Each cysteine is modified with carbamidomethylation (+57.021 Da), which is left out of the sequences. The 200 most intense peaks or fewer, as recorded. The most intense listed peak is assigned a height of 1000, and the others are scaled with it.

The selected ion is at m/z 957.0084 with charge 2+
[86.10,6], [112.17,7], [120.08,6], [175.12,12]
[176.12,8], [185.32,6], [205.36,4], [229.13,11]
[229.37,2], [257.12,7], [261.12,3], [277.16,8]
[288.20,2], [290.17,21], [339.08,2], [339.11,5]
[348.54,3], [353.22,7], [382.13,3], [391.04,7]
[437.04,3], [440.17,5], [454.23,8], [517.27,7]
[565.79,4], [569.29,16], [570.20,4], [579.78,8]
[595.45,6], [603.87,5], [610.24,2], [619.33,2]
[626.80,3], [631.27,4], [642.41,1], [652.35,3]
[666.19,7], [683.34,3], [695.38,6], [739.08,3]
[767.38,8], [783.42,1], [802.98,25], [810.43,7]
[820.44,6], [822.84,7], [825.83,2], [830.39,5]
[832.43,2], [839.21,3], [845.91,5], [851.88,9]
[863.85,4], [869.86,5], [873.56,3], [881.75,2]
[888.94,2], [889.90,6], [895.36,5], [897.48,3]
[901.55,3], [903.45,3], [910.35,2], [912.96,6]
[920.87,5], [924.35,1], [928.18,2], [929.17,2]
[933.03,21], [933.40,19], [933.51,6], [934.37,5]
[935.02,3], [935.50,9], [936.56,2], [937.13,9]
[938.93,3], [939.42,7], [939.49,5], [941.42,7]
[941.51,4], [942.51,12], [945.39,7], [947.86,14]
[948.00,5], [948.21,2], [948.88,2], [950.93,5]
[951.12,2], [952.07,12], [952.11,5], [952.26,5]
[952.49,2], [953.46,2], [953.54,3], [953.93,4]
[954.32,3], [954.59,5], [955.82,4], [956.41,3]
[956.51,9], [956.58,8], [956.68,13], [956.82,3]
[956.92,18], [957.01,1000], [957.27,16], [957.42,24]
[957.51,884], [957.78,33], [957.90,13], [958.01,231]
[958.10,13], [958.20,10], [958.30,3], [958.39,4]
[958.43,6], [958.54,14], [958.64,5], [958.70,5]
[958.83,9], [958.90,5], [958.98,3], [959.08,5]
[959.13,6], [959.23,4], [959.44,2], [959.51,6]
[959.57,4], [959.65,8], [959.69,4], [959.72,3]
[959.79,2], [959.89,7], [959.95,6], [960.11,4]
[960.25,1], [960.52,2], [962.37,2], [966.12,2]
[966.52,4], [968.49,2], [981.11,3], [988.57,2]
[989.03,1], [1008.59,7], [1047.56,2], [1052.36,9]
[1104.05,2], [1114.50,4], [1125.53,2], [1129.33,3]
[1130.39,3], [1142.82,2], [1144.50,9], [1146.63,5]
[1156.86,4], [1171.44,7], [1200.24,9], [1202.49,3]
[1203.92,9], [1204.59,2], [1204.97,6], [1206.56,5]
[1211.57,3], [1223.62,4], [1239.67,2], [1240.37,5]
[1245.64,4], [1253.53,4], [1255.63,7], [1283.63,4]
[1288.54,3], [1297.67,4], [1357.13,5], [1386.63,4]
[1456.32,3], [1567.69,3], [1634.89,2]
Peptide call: AGQFLLDVSQTTVVSGIR and a sodium ion in place of a proton (+21.982 Da), position not fixed by the fragments
Match confidence: 0.40
Alternatives: other, probability 0.60
Peak identities:
mz,ion
86.10,imm L/I
120.08,imm F
175.12,y1+
229.13,a3+
257.12,b3+
288.20,y2+
517.27,b5+
912.96,y17-NH3++
948.00,precursor-H2O++
953.46,b9+
1047.56,y10+
1146.63,y11+

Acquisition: For digestion, trypsin was used. Fragmentation type: CID.